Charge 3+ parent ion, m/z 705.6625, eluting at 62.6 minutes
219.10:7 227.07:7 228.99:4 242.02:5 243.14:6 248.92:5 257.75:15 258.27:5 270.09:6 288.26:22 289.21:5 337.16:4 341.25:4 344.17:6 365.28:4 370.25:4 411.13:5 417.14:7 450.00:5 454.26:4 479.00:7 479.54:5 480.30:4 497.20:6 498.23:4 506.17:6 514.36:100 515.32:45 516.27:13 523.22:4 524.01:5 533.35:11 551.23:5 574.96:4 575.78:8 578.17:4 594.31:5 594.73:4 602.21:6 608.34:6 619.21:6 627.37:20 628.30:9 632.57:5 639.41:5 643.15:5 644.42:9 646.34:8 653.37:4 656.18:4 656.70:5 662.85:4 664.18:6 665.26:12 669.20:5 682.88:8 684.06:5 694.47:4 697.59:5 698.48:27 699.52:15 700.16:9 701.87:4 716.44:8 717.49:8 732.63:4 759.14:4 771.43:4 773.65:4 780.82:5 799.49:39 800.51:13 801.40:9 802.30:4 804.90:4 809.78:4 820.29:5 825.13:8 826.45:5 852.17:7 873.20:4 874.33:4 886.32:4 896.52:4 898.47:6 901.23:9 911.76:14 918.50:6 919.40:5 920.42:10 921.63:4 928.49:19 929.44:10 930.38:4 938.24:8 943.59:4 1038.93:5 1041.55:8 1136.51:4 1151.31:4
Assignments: nothing assigned
Best match: not identified
Precursor neutral mass: 2113.966 Da

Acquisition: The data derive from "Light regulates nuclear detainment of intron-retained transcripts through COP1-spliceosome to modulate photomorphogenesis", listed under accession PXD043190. The sample material stems from Arabidopsis thaliana. Conditions of this sample: genotype: DCS5 overexpression (YFP tag); treatment: immunoprecipitation bait DCS5 (YFP tag). Protease: trypsin. Setup: Orbitrap Fusion, HCD. Fragment masses are of low resolution, good to about 0.5 m/z.